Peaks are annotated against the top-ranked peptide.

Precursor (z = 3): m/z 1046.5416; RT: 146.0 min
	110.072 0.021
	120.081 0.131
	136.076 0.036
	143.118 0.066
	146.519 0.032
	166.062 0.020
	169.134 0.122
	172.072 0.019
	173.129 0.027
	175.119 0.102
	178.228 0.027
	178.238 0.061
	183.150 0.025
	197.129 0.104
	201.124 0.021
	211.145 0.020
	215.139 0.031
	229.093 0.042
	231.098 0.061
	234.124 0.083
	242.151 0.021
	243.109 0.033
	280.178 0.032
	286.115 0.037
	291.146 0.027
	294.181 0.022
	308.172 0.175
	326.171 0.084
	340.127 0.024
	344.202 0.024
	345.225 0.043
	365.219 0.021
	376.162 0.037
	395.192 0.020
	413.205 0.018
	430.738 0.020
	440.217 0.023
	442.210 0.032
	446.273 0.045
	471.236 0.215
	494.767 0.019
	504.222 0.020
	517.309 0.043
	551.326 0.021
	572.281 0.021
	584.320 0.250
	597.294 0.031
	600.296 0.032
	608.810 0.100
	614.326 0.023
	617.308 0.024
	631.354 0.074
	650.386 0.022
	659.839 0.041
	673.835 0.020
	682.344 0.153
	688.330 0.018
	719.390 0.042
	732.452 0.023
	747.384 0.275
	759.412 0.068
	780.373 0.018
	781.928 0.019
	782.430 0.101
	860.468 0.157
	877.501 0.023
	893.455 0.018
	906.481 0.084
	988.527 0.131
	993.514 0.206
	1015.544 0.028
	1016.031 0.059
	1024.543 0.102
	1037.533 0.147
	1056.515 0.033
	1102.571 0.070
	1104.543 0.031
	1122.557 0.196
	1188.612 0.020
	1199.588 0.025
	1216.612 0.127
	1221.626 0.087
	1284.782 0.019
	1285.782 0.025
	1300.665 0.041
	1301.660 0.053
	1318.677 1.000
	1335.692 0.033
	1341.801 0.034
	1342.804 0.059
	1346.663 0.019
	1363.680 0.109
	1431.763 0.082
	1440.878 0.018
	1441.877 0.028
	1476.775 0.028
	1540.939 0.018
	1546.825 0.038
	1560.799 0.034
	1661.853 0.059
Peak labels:
* 1318.677 = y12
* 747.384 = b5
* 584.320 = b4
* 471.236 = b3
* 993.514 = y9
* 1122.557 = y10
* 308.172 = b2
* 860.468 = b6
* 682.344 = b10^2
* 120.081 = Imm-F
* 988.527 = b7
* 1216.612 = b9
* 169.134 = PV-CO internal
* 1363.680 = b10
* 197.129 = PV internal
* 175.119 = y1
* 608.810 = b9^2
* 1221.626 = y11
* 326.171 = PVE internal
* 906.481 = y8
* 1431.763 = y13
* 631.354 = y6
* 1102.571 = b8
* 759.412 = y7
* 143.118 = a1
* 231.098 = TE internal
* 1661.853 = y15
* 1301.660 = y12-NH3
* 446.273 = y4
* 345.225 = y3
* 517.309 = y5
* 719.390 = a5
* 229.093 = NN internal
* 659.839 = y12^2
* 1300.665 = y12-H2O
* 376.162 = NNF internal
* 136.076 = Imm-Y
* 1560.799 = y14
* 243.109 = QN internal
* 1335.692 = a10
* 280.178 = a2
* 600.296 = b9-NH3^2
* 215.139 = IT internal
* 1104.543 = y10-H2O
* 1476.775 = b11
* 183.150 = LP-CO internal
* 1199.588 = b9-NH3
* 440.217 = YLY internal
* 614.326 = y6-NH3
* 242.151 = LQ internal
* 110.072 = Imm-H
* 1188.612 = a9
* 673.835 = b10-NH3^2
* 430.738 = b6^2
* 211.145 = LP internal
* 504.222 = QNNF internal
* 494.767 = b7^2
* 413.205 = PVES internal
* 688.330 = PVESFQ internal
Possible identities:
#1 (+57.02)-IHYLYLQNNFITELPVESFQNATGLR - 0.70
#2 IH(+57.02)YLYLQNNFITELPVESFQNATGLR - 0.05
These differ only in where the modification sits.
Observed mass: 3136.603 Da

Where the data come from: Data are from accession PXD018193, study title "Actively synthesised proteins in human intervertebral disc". The sample derives from Homo sapiens. Sample conditions: material: nucleus pulposus; clinical group: adolescent idiopathic scoliosis (young, non-degenerated); treatment: ex vivo explant culture with heavy arginine and lysine in hypoxia (1% oxygen); time: 7 days; medium: arginine- and lysine-free alpha-MEM with 10% dialysed FBS, Arg6 and Lys4. The protein sample was treated with trypsin for digestion. Instrument: Orbitrap Fusion Lumos, HCD.